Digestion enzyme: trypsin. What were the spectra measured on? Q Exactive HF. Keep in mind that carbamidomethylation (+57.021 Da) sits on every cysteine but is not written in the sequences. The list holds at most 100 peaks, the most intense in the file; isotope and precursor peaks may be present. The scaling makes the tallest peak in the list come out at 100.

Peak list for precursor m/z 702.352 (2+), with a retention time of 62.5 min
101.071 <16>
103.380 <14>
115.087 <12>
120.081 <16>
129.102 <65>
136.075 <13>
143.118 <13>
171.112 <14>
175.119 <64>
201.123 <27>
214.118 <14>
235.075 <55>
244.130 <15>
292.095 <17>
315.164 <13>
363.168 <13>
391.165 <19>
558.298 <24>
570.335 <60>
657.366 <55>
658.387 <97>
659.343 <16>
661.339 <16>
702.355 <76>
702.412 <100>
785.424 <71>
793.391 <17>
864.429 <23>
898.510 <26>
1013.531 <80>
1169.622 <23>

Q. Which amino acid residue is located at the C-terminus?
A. Arginine (R)

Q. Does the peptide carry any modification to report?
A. Reportable modification: yes; oxidation on M1.

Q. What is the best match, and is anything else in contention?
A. M[+15.9949]SGVDLQSPQGLR
How sure: secure
Also possible: n/a

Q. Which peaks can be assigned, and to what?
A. 1013.53 y9, 785.42 y7, 175.12 y1, 570.34 y5, 235.08 b2, 657.37 y6, 898.51 y8, 1169.62 y11, 391.17 b4, 292.10 b3, 101.07 Imm-Q, 244.13 SGV internal, 171.11 GL internal, 143.12 GL-28 internal, 363.17 a4

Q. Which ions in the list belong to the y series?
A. y1, y5, y6, y7, y8, y9 and y11.